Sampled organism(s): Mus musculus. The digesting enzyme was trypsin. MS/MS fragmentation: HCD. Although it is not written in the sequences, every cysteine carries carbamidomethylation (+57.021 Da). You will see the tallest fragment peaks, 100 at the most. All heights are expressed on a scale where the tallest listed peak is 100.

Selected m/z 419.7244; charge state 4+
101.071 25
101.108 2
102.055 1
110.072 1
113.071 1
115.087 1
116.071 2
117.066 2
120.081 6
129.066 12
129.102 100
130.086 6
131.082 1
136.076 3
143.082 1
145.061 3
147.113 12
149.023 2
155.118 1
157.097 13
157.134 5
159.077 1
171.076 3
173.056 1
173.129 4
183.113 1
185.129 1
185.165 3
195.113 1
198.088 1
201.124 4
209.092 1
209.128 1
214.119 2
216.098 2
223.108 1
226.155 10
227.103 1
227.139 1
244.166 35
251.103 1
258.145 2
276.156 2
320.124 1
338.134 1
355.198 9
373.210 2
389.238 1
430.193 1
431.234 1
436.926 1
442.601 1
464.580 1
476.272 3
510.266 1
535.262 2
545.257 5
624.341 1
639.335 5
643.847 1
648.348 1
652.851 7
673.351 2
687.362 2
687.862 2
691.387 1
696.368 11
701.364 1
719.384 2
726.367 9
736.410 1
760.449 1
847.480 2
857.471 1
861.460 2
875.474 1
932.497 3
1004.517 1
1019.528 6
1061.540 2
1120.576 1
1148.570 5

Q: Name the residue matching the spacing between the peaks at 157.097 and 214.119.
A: A difference of 57.022 is observed; it matches glycine (G), residue mass 57.021.

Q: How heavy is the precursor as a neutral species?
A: In daltons, 1674.868, from (m/z − 1.00728) × 4.

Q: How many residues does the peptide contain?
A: Peptide length = 17 residues.

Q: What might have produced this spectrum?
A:
* GVGASGSFRLAKGDEPK [99%]

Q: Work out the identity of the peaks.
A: 147.113 = y(1) +K; 244.166 = y(2) +P; 373.210 = y(3) +E; 545.257 = y(5) +GD; 673.351 = y(6) +K; 857.471 = y(8) +LA; 624.341 = y(11)²⁺ +SFR; 652.851 = y(12)²⁺ +G; 696.368 = y(13)²⁺ +S; 464.580 = y(13)³⁺; 157.097 = b(2) +GV; 214.119 = b(3) +G; 932.497 = b(10); 130.086 = y(1)-NH3; 226.155 = y(2)-H2O; 227.139 = y(2)-NH3; 355.198 = y(3)-H2O; 643.847 = y(12)-H2O²⁺; 687.362 = y(13)-H2O²⁺; 129.102 = a(2); 101.071 = internal-GA-CO; 117.066 = internal-SG-CO; 129.066 = internal-GA; 131.082 = internal-AS-CO; 145.061 = internal-SG; 157.134 = internal-LA-CO; 159.077 = internal-AS; 173.056 = internal-GD; 185.129 = internal-LA; 198.088 = internal-GAS-H2O; 209.092 = internal-EP-H2O; 216.098 = internal-GAS; 227.103 = internal-EP; 430.193 = internal-KGDE; 101.108 = Imm-K; 102.055 = Imm-E; 120.081 = Imm-F; 687.862 = y(13)-H2O²⁺ iso1

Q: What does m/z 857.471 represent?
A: Ion: y(8). m/z: 857.471. Corresponds to the last 8 residues (LAKGDEPK), charge 1+.

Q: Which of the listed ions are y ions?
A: y1, y2, y3, y5, y6, y8, y11, y12 and y13.

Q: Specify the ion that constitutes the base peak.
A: The ion observed at m/z 129.102 is a(2). It represents the first 2 residues (GV), charge 1+, minus CO.